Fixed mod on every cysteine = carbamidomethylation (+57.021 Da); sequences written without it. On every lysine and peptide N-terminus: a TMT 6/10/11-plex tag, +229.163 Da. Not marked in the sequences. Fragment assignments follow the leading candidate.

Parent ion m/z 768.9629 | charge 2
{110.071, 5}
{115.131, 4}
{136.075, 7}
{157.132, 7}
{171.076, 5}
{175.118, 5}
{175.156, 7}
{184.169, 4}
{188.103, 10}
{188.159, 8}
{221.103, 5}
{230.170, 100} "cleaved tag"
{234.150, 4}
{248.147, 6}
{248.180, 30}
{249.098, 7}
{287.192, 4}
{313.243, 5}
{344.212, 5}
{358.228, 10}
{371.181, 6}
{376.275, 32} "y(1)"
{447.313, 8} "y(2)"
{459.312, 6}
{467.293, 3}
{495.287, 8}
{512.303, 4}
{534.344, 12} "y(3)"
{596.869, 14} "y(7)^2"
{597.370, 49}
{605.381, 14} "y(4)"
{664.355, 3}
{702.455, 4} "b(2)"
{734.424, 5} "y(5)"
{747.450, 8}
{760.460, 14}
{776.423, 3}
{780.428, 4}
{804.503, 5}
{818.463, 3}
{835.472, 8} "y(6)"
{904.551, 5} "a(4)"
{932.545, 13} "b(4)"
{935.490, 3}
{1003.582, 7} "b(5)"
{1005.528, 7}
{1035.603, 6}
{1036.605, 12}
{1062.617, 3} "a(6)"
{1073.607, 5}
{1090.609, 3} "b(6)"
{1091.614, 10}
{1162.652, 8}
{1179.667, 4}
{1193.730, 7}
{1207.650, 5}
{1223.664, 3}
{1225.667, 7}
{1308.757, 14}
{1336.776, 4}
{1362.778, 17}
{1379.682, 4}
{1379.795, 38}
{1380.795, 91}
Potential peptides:
#1 DKTEASAK (confidence 0.99)
Formula: C58[13C]12H120N13[15N]3O21
Calculated monoisotopic mass: 1535.9128 Da
Share of listed intensity explained: 31%
Cleavages seen: 7 of 7
Organism: Mus musculus

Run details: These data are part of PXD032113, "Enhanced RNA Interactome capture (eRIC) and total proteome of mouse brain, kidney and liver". The sample was taken from Mus musculus. Ex vivo enhanced RNA interactome capture (eRIC) was used to define the RNA-bound proteomes of mouse brain, kidney and liver, comparing UV-crosslinked organ cryosections with non-crosslinked controls and with the total proteome input. Recorded for this sample: strain: C57BL/6J; genotype: wild type. The proteins had been digested by trypsin. Analysis was carried out on Orbitrap Fusion Lumos.